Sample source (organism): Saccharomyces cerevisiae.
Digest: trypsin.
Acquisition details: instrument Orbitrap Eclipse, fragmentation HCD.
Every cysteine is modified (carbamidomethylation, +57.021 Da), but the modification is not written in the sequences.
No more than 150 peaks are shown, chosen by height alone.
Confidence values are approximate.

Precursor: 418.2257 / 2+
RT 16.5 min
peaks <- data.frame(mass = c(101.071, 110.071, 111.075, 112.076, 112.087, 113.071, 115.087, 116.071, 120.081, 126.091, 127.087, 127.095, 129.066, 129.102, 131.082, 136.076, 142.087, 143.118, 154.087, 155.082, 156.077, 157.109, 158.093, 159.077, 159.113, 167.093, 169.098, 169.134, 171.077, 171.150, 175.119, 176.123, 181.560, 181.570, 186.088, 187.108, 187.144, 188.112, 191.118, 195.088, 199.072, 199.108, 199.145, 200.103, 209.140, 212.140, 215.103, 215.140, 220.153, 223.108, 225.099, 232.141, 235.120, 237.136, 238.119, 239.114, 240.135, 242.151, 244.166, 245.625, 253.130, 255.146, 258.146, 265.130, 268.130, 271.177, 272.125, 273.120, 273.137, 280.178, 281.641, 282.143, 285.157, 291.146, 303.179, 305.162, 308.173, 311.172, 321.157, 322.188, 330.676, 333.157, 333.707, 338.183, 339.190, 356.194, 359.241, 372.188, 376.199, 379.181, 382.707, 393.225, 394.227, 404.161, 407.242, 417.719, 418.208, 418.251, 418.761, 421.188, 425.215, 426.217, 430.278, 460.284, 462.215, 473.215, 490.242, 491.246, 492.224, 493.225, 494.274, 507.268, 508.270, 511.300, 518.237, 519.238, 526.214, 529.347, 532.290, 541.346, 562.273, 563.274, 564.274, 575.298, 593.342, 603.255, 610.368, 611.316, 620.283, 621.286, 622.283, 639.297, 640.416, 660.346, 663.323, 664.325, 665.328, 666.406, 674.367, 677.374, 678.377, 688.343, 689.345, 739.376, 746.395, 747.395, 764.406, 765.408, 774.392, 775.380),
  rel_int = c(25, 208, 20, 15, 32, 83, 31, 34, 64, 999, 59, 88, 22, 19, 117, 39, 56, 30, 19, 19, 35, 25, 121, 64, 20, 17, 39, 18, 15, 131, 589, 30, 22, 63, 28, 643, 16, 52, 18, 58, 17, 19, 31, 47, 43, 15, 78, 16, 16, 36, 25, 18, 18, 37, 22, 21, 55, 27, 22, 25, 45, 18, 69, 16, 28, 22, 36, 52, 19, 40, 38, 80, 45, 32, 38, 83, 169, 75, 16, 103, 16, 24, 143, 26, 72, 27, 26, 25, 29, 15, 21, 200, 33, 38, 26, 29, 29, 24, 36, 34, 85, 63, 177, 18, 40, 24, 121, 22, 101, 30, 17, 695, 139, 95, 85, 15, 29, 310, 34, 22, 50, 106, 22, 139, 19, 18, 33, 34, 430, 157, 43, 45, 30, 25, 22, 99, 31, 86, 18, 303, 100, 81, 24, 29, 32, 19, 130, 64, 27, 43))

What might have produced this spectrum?
ASK(+42.01)NAFR (near certain, 99%)

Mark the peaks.
Imm-R-NH3 (112.087) | Imm-F (120.081) | Imm-K(ac)-NH3 (126.091) | Imm-K(ac)-NH3 iso1 (127.095) | a2 (131.082) | Imm-K(ac) (143.118) | y1-H2O (157.109) | y1-NH3 (158.093) | b2 (159.077) | y1 (175.119) | y1 iso1 (176.123) | y4-NH3(2+) (245.625) | y2-NH3 (305.162) | b3-H2O (311.172) | y2 (322.188) | y5-NH3(2+) (330.676) | internal NAF (333.157) | y5(2+) (339.190) | internal K(+42.01)NA (356.194) | internal SK(+42.01)N (372.188) | y3-NH3 (376.199) | y6(2+) (382.707) | y3 (393.225) | y3 iso1 (394.227) | b4-H2O (425.215) | y4-NH3 (490.242) | y4-NH3 iso1 (491.246) | y4 (507.268) | y4 iso1 (508.270) | y5-NH3 (660.346) | y5 (677.374) | y5 iso1 (678.377) | y6-H2O (746.395) | y6-H2O iso1 (747.395) | y6 (764.406) | y6 iso1 (765.408)
Another precursor seems to contribute: DVGAAMDR (2+), giving b2 (215.103) | b3 (272.125) | y3 (421.188) | y4 (492.224) | y6 (620.283)